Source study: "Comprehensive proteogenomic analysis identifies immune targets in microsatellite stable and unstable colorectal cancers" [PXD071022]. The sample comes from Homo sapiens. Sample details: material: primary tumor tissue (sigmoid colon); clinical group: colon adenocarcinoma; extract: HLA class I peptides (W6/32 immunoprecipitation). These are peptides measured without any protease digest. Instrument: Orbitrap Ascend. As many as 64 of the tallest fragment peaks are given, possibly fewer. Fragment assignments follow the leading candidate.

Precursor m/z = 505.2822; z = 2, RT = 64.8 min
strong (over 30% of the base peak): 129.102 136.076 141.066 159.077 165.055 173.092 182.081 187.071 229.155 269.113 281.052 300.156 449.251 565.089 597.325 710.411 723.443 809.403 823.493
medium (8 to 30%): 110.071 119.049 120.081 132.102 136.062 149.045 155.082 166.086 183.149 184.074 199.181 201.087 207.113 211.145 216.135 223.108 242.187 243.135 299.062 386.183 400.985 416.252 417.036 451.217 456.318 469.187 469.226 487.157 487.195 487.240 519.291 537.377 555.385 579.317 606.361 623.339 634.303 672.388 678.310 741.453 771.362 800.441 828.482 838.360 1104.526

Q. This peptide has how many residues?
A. A total of 9 residues.

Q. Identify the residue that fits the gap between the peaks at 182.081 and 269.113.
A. They sit 87.032 apart, and that matches serine (S) (residue mass 87.032).

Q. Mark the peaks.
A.
182.08	y1
269.11	y2
469.23	y4
597.33	y5
710.41	y6
823.49	y7
187.07	b2
300.16	b3
741.45	b7
828.48	b8
451.22	y4-H2O
579.32	y5-H2O
723.44	b7-H2O
159.08	a2
242.19	internal LK
243.14	internal EL
416.25	internal KTVS
456.32	internal LLKT
136.08	Y immonium

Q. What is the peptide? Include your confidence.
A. GELLKTVSY
Assignment confidence: confident

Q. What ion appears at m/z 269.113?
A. The signal at m/z 269.113 corresponds to y2, namely the last 2 residues (SY), charge 1+.

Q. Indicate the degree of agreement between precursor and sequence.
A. Taking 505.2819 as the calculated m/z, the error equals +0.7 ppm.